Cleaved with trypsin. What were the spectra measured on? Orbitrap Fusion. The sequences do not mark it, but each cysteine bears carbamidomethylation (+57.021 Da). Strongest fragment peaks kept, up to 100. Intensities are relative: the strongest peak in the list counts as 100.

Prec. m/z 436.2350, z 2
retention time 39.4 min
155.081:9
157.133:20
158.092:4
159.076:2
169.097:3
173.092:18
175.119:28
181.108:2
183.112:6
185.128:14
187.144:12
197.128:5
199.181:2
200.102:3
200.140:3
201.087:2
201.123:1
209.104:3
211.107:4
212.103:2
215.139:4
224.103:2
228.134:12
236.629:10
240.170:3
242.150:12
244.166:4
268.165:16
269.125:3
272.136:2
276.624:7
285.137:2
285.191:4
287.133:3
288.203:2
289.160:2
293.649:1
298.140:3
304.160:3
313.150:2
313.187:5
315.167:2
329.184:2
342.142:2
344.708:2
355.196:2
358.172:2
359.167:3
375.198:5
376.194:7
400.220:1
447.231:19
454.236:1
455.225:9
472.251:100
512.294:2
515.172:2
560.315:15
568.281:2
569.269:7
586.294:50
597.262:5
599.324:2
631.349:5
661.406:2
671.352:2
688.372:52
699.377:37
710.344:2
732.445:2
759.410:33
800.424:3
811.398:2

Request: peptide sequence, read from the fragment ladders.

The 2+ precursor ion, m/z 436.2350, has neutral mass 870.455 Da.

Stepping through the y ions from the C-terminus, beginning from water plus a proton (19.018):
y1 175.119: +156.101 = R
y2 304.160: +129.041 = E
y3 375.198: +71.038 = A
y4 472.251: +97.053 = P
y5 586.294: +114.043 = N
y6 699.377: +113.083 = L/I
y7 800.424: +101.047 = T
Whole peptide (MH+) minus the last y ion: 71.04 = A

b ions read from the N-terminal end; the starting point is a proton (1.007):
b2 173.092: +172.085 = a gap, perhaps A + T
b4 400.220: +227.128 = a gap, perhaps A + R, or L/I + N, or Q + V

Peptide match ATLNPAER; calc. mass 870.456 Da. The ladders do not distinguish L from I.

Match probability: 99%
Identified fragments: y1 = 175.119 | y2 = 304.160 | y3 = 375.198 | y4 = 472.251 | y4^2+ = 236.629 | y5 = 586.294 | y5^2+ = 293.649 | y6 = 699.377 | y7 = 800.424 | b2 = 173.092 | b4 = 400.220 | y1-17 = 158.092 | y2-17 = 287.133 | y3-17 = 358.172 | y4-18 = 454.236 | y4-17 = 455.225 | y5-18 = 568.281 | y5-17 = 569.269 | y5-17^2+ = 285.137 | b2-18 = 155.081 | b3-18 = 268.165 | int. PA = 169.097 | int. TL-28 = 187.144 | int. TL-18 = 197.128 | int. LN-28 = 200.140 | int. AE = 201.087 | int. NP = 212.103 | int. TL = 215.139 | int. LN = 228.134 | int. PAE = 298.140 | int. TLN = 329.184
Likely interfering peptide: IAGALASNR/2 at m/z 436.75, with b2 = 185.128 | b3 = 242.150 | y2 = 289.160 | b4 = 313.187 | y3 = 376.194 | y4 = 447.231 | y5 = 560.315 | y6 = 631.349 | y7 = 688.372 | y8 = 759.410